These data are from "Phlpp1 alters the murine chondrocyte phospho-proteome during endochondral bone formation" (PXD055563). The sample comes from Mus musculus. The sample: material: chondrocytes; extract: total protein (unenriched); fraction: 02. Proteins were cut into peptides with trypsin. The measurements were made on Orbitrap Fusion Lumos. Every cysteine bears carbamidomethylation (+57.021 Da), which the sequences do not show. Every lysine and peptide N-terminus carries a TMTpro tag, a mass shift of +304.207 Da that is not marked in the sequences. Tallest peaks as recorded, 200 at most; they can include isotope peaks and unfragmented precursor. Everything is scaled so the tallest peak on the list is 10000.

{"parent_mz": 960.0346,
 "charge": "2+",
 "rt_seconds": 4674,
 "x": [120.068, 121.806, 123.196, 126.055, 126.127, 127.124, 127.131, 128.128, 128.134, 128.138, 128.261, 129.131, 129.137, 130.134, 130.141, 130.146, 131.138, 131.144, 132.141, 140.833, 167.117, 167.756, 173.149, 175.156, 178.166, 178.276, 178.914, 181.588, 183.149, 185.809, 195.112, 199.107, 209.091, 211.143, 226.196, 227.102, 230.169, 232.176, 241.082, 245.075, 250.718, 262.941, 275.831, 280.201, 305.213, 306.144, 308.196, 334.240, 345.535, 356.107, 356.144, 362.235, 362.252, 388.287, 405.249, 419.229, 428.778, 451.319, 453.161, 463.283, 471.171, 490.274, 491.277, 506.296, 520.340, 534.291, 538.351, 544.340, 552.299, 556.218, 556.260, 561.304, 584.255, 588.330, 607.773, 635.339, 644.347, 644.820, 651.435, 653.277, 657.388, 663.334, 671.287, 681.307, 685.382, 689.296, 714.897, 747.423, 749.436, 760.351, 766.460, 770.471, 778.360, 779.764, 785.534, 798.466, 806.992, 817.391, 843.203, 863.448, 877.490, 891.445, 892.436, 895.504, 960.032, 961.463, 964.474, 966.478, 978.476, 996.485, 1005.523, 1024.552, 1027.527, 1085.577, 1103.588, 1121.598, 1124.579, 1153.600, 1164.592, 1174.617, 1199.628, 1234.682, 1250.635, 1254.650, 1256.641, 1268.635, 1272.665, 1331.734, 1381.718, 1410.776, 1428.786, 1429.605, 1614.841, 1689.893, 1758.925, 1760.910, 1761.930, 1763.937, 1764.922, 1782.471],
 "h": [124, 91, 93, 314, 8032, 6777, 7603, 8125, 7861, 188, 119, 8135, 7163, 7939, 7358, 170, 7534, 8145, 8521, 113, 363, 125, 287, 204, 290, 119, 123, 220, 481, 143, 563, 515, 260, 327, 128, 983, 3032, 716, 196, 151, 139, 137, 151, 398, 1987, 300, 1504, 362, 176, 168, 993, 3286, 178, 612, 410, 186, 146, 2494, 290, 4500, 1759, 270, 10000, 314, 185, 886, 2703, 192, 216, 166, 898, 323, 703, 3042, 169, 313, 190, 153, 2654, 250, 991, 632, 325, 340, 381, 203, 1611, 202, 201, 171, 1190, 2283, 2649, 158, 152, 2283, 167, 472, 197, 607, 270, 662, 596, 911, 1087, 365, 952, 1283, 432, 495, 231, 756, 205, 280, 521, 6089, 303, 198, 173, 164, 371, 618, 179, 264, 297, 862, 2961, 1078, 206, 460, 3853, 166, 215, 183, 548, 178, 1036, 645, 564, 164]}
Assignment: GEPPLPEEDLSK
How sure: confident, 99%
Also possible: none in contention
Modified residues: only the fixed ones | Calculated monoisotopic mass: 1918.0545 Da | Precursor error: +0.1 ppm | Share of listed intensity explained: 83% | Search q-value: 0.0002 | From protein: Eukaryotic translation initiation factor 3 subunit H (Eif3h, Q91WK2) | Location: 292-303 | Taxon: Mus musculus | Order not fixed by the main ion series: P6-E7
Marked peaks: 126.127 (reporter ion), 127.124 (reporter ion), 127.131 (reporter ion), 128.128 (reporter ion), 128.134 (reporter ion), 128.138 (reporter ion), 129.131 (reporter ion), 129.137 (reporter ion), 130.134 (reporter ion), 130.141 (reporter ion), 130.146 (reporter ion), 131.138 (reporter ion), 131.144 (reporter ion), 132.141 (reporter ion), 167.117 (int(PP-CO)), 183.149 (int(PL-CO)), 195.112 (int(PP)), 199.107 (int(EP-CO)), 209.091 (int(EP-H2O)), 211.143 (int(PL)), 227.102 (int(EP)), 245.075 (int(ED)), 305.213 (intact tag), 308.196 (int(PPL)), 334.240 (a1), 356.144 (int(PEE)), 362.235 (b1), 405.249 (int(PPLP)), 451.319 (y1), 463.283 (a2), 471.171 (int(PEED)), 491.277 (b2), 520.340 (y2-H2O), 534.291 (int(PPLPE)), 538.351 (y2), 552.299 (y7-H2O^2+), 561.304 (y7^2+), 584.255 (int(PEEDL)), 588.330 (b3), 651.435 (y3), 657.388 (a4), 663.334 (int(PPLPEE)), 671.287 (int(PEEDLS)), 681.307 (int(PLPEED)), 685.382 (b4), 714.897 (y10^2+), 749.436 (y4-NH3), 766.460 (y4), 770.471 (a5), 798.466 (b5), 877.490 (y5-H2O), 960.032 (precursor^2+), 1024.552 (b7), 1103.588 (y7-H2O), 1121.598 (y7), 1153.600 (b8), 1234.682 (y8), 1268.635 (b9), 1331.734 (y9), 1381.718 (b10), 1410.776 (y10-H2O), 1428.786 (y10)